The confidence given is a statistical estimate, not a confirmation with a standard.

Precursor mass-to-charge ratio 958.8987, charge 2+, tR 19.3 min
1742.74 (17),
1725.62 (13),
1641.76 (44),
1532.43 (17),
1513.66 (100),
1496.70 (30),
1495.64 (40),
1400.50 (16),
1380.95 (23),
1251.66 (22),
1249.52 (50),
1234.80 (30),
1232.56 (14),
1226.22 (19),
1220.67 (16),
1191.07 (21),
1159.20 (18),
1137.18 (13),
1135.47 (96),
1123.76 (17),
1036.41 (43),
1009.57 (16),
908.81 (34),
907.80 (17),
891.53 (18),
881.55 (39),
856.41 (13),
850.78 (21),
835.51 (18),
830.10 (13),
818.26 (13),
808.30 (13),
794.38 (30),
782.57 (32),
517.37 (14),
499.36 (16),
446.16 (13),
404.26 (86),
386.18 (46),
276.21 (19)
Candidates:
1. SC(cam)C(cam)EEQNKVNC(triox)LQTR (0.90)
PTMs: carbamidomethylation on C2, carbamidomethylation on C3 and trioxidation on C11
Molecular formula: C71H121N25O31S3
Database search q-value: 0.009
Source protein: Afamin (AFM, P43652)
Position in protein: 191-205
Taxon: Homo sapiens
Precursor neutral mass: 1915.783 Da
Annotated peaks:
1742.74 (17) (b14),
1725.62 (13) (b14-NH3),
1641.76 (44) (b13),
1532.43 (17) (none),
1513.66 (100) (b12),
1496.70 (30) (b12-H2O 13C),
1495.64 (40) (b12-H2O),
1400.50 (16) (b11),
1380.95 (23) (none),
1251.66 (22) (y10),
1249.52 (50) (b10),
1234.80 (30) (none),
1232.56 (14) (b10-NH3),
1226.22 (19) (none),
1220.67 (16) (none),
1191.07 (21) (none),
1159.20 (18) (none),
1137.18 (13) (none),
1135.47 (96) (b9),
1123.76 (17) (y9),
1036.41 (43) (b8),
1009.57 (16) (y8),
908.81 (34) (none),
907.80 (17) (none),
891.53 (18) (none),
881.55 (39) (y7),
856.41 (13) (none),
850.78 (21) (none),
835.51 (18) (y13(2+)),
830.10 (13) (none),
818.26 (13) (none),
808.30 (13) (none),
794.38 (30) (b6),
782.57 (32) (y6),
517.37 (14) (y4),
499.36 (16) (y4-H2O),
446.16 (13) (none),
404.26 (86) (y3),
386.18 (46) (none),
276.21 (19) (y2)

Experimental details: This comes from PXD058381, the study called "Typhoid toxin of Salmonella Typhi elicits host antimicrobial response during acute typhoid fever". The sample under study is from Homo sapiens. Conditions of this sample: material: blood plasma, immunodepleted of 14 abundant proteins. The peptides result from digestion with trypsin. The spectra come from LTQ Orbitrap Elite, and fragmentation was by CID. Expect fragment mass errors of up to 0.5 m/z.